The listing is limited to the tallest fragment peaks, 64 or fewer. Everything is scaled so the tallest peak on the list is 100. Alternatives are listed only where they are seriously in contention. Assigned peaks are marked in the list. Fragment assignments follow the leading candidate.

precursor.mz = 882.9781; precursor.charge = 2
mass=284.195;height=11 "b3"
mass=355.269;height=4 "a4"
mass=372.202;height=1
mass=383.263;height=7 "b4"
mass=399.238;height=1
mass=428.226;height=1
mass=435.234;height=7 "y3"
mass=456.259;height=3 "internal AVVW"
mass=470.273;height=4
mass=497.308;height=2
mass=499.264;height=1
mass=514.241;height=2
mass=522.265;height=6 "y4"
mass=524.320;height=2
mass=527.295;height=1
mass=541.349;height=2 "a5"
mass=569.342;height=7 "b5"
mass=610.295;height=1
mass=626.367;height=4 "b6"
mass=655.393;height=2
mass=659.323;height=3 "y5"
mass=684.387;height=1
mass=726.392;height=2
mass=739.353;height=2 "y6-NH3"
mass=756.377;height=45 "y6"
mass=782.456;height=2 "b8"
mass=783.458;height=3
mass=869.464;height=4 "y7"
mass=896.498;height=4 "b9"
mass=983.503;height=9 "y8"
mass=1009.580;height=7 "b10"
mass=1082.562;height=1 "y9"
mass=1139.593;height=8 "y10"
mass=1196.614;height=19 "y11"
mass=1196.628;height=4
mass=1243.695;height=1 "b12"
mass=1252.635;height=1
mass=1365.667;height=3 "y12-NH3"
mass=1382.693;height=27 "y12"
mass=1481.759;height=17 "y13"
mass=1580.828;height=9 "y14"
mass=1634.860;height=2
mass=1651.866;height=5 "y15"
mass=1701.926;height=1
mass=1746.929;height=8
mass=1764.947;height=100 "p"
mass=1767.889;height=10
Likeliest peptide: IAVVWGGVNIPHSPYR (confident)
Molecular formula: C83H125N23O20
Calculated monoisotopic mass: 1763.9471 Da
Error: -3.1 ppm
Cleavages seen: 13 of 15
From protein: Filamin-B (Flnb, Q80X90)
Residues: 718-733
Taxon: Mus musculus
Precursor neutral mass: 1763.942 Da
Specificity: one end was not made by the enzyme
Order not fixed by the main ion series: P14-R16

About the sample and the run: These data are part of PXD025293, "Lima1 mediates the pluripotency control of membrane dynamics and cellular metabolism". The sample originates from Mus musculus. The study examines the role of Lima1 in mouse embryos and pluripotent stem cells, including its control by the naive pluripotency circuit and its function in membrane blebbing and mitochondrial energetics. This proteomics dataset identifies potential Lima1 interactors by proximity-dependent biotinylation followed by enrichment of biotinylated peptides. Sample details: treatment: proximity-dependent biotinylation of Lima1 interactors; extract: anti-biotin antibody enrichment of biotinylated peptides. The digestion used trypsin. The peptides were measured on timsTOF Pro. Where isotope peaks gave a fragment's charge, it was converted to its singly charged m/z.